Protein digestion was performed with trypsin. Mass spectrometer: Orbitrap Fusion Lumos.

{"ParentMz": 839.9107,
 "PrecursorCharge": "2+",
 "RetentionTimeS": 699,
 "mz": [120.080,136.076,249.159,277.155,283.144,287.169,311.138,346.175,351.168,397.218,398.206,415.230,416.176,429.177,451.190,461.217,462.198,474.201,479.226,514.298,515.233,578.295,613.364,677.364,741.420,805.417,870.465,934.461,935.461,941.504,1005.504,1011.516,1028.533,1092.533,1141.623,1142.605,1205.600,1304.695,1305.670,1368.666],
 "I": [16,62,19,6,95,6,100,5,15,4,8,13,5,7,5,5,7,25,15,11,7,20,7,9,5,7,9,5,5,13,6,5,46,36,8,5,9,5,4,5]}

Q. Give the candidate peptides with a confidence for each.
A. YFYISAEQVVQGM(+15.99)K (99%)

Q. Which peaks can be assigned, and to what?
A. imm F 120.080; imm Y 136.076; int YI-CO 249.159; int YI 277.155; a2+ 283.144; y3-CH4SO+ 287.169; b2+ 311.138; y3+ 351.168; y4-CH4SO+ 415.230; int SAEQ 416.176; y4-H2O+ 461.217; y4-NH3+ 462.198; b3+ 474.201; y4+ 479.226; y5-CH4SO+ 514.298; y5+ 578.295; y6-CH4SO+ 613.364; y6+ 677.364; y7-CH4SO+ 741.420; y7+ 805.417; y8-CH4SO+ 870.465; y8+ 934.461; y8+ 13C 935.461; y9-CH4SO+ 941.504; y9+ 1005.504; y10-CH4SO+ 1028.533; y10+ 1092.533; y11-CH4SO+ 1141.623; y11+ 1205.600; y12+ 1368.666

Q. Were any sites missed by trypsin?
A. Missed cleavages: none.

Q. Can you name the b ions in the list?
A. b2 and b3.

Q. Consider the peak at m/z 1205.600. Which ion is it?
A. Peak m/z 1205.600 -> y11+: the last 11 residues (ISAEQVVQGMK), charge 1+.